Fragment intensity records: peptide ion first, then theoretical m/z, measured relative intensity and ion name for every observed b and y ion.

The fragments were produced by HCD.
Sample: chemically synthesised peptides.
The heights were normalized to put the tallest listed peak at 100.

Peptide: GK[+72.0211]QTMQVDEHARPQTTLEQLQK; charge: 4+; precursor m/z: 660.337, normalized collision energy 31
147.113 / 46% [y1], 244.129 / 18% [b4++], 258.145 / 100% [b2], 275.171 / 21% [y2], 388.255 / 8% [y3], 433.200 / 1% [b11+++], 487.251 / 34% [b4], 516.314 / 7% [y4],
517.286 / 4% [y13+++], 560.301 / 4% [y14+++], 593.327 / 2% [y10++], 598.643 / 4% [y15+++], 618.292 / 5% [b5], 631.666 / 6% [y16+++], 645.357 / 3% [y5], 706.896 / 11% [y12++],
708.344 / 3% [b18+++], 718.032 / 5% [y18+++], 751.715 / 26% [y19+++], 775.426 / 10% [y13++], 788.725 / 88% [b20+++], 794.401 / 8% [y20+++], 839.947 / 18% [y14++], 859.488 / 3% [y7],
890.426 / 1% [b15++], 897.461 / 23% [y15++], 940.950 / 2% [b16++], 946.995 / 37% [y16++], 960.536 / 4% [y8], 997.492 / 2% [b17++], 1011.024 / 19% [y17++], 1076.544 / 11% [y18++],
1126.042 / 1% [b19++], 1127.068 / 3% [y19++], 1182.584 / 1% [b20++], 1185.647 / 4% [y10]

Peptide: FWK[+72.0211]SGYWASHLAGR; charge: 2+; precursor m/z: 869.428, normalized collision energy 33
175.119 / 37% [y1], 232.140 / 14% [y2], 303.178 / 20% [y3], 334.155 / 26% [b2], 416.262 / 14% [y4], 534.271 / 14% [b3], 553.320 / 8% [y5], 640.353 / 27% [y6],
702.855 / 7% [y12++], 711.390 / 38% [y7], 897.469 / 51% [y8], 1060.532 / 14% [y9], 1117.554 / 56% [y10], 1204.586 / 100% [y11], 1404.702 / 52% [y12]

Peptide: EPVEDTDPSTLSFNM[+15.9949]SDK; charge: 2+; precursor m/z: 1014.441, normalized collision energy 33
147.113 / 15% [y1], 227.103 / 12% [b2], 496.207 / 11% [y4], 610.250 / 20% [y5], 844.351 / 52% [y7], 949.920 / 14% [y17++], 957.435 / 19% [y8], 1058.482 / 18% [y9],
1242.567 / 100% [y11], 1458.642 / 14% [y13], 1702.711 / 14% [y15]

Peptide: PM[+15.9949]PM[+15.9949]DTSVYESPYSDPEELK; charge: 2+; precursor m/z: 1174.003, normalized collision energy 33
147.113 / 8% [y1], 245.095 / 41% [b2], 260.197 / 11% [y2], 389.239 / 7% [y3], 615.335 / 100% [y5], 730.362 / 7% [y6], 1051.959 / 11% [y18++], 1077.510 / 42% [y9],
1164.542 / 24% [y10], 1293.584 / 11% [y11], 1456.648 / 23% [y12], 1642.748 / 9% [y14]

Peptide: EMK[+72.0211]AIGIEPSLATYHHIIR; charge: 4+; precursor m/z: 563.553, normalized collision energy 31
175.119 / 39% [y1], 261.090 / 5% [b2], 269.677 / 11% [y4++], 280.161 / 25% [y6+++], 288.203 / 13% [y2], 323.167 / 4% [b5++], 338.206 / 5% [y5++], 351.678 / 4% [b6++],
375.217 / 3% [y9+++], 401.287 / 17% [y3], 404.228 / 2% [y10+++], 419.738 / 10% [y6++], 436.579 / 64% [y11+++], 461.206 / 25% [b3], 470.262 / 20% [y7++], 505.780 / 48% [y8++],
517.288 / 1% [y13+++], 532.244 / 21% [b4], 536.295 / 1% [y14+++], 538.346 / 43% [y4], 562.322 / 39% [y9++], 605.838 / 57% [y10++], 621.326 / 2% [b11++], 654.365 / 100% [y11++],
675.405 / 29% [y5], 702.349 / 56% [b6], 707.368 / 1% [b13++], 718.886 / 9% [y12++], 775.428 / 2% [y13++], 803.939 / 1% [y14++], 815.433 / 14% [b7], 838.468 / 24% [y6],
860.481 / 3% [y15++], 939.516 / 32% [y7], 944.476 / 1% [b8], 1010.553 / 31% [y8], 1061.578 / 1% [y18++], 1123.637 / 3% [y9], 1210.669 / 15% [y10], 1307.722 / 1% [y11]

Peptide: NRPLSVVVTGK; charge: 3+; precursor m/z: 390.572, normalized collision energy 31
147.113 / 60% [y1], 184.606 / 1% [b3++], 202.629 / 3% [y4++], 204.134 / 23% [y2], 252.163 / 7% [y5++], 271.151 / 12% [b2], 284.664 / 4% [b5++], 305.182 / 100% [y3],
334.198 / 2% [b6++], 383.732 / 1% [b7++], 404.250 / 60% [y4], 433.266 / 1% [b8++], 481.288 / 13% [b4], 503.319 / 60% [y5], 512.301 / 2% [b10++], 528.332 / 1% [y10++],
568.320 / 38% [b5], 602.387 / 9% [y6], 667.389 / 30% [b6], 689.419 / 2% [y7], 766.457 / 8% [b7]

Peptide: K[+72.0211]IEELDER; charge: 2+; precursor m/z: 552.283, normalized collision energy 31
175.119 / 86% [y1], 304.162 / 70% [y2], 314.207 / 27% [b2], 419.188 / 13% [y3], 443.250 / 11% [b3], 532.273 / 13% [y4], 572.293 / 12% [b4], 661.315 / 23% [y5],
685.377 / 1% [b5], 790.358 / 100% [y6], 800.404 / 6% [b6], 903.442 / 16% [y7]

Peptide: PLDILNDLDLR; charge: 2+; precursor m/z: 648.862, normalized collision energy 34
175.119 / 26% [y1], 211.144 / 4% [b2], 288.203 / 2% [y2], 326.171 / 4% [b3], 745.384 / 100% [y6], 858.468 / 68% [y7], 971.552 / 20% [y8], 1086.579 / 56% [y9],
1199.663 / 4% [y10]

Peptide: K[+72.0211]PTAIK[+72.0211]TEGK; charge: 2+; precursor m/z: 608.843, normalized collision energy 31
147.113 / 20% [y1], 204.134 / 64% [y2], 298.176 / 72% [b2], 333.177 / 36% [y3], 399.224 / 28% [b3], 434.225 / 40% [y4], 460.258 / 1% [y8++], 470.261 / 20% [b4],
508.785 / 86% [y9++], 583.345 / 24% [b5], 634.341 / 39% [y5], 747.425 / 34% [y6], 783.461 / 7% [b6], 818.462 / 37% [y7], 884.509 / 4% [b7], 919.509 / 62% [y8],
1013.551 / 8% [b8], 1016.562 / 100% [y9], 1070.573 / 1% [b9]

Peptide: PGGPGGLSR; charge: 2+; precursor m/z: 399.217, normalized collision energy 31
155.081 / 30% [b2], 175.119 / 45% [y1], 212.103 / 18% [b3], 245.143 / 1% [y5++], 262.151 / 6% [y2], 293.669 / 15% [y6++], 322.180 / 7% [y7++], 366.177 / 4% [b5],
375.235 / 7% [y3], 423.199 / 1% [b6], 432.257 / 33% [y4], 489.278 / 12% [y5], 536.283 / 1% [b7], 586.331 / 28% [y6], 623.315 / 1% [b8], 643.352 / 27% [y7],
700.374 / 100% [y8]

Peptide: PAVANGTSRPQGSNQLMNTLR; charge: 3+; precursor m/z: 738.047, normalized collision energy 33
169.097 / 74% [b2], 175.119 / 22% [y1], 268.166 / 29% [b3], 288.203 / 5% [y2], 339.203 / 7% [b4], 503.294 / 6% [y4], 634.334 / 7% [y5], 679.846 / 5% [y12++],
747.418 / 19% [y6], 880.447 / 33% [y16++], 937.469 / 62% [y17++], 972.987 / 100% [y18++], 1022.521 / 66% [y19++], 1058.040 / 43% [y20++], 1133.573 / 7% [y10], 1358.685 / 9% [y12]

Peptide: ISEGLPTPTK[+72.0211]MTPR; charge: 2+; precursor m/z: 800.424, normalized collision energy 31
175.119 / 20% [y1], 201.123 / 31% [b2], 272.172 / 17% [y2], 330.166 / 15% [b3], 373.219 / 9% [y3], 387.187 / 62% [b4], 451.742 / 11% [y7++], 500.271 / 8% [b5],
502.266 / 6% [y8++], 550.792 / 9% [y9++], 614.318 / 1% [b11++], 698.372 / 2% [b7], 704.376 / 1% [y5], 743.882 / 2% [y13++], 805.424 / 2% [y6], 902.476 / 26% [y7],
1003.524 / 6% [y8], 1100.577 / 100% [y9], 1213.661 / 2% [y10], 1270.682 / 7% [y11], 1399.725 / 1% [y12]

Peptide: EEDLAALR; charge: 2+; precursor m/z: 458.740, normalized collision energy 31
175.119 / 26% [y1], 215.642 / 1% [y4++], 259.092 / 7% [b2], 288.203 / 18% [y2], 329.698 / 1% [y6++], 359.240 / 53% [y3], 374.119 / 4% [b3], 430.277 / 100% [y4],
487.203 / 1% [b4], 543.361 / 22% [y5], 558.241 / 1% [b5], 658.388 / 52% [y6], 787.431 / 5% [y7]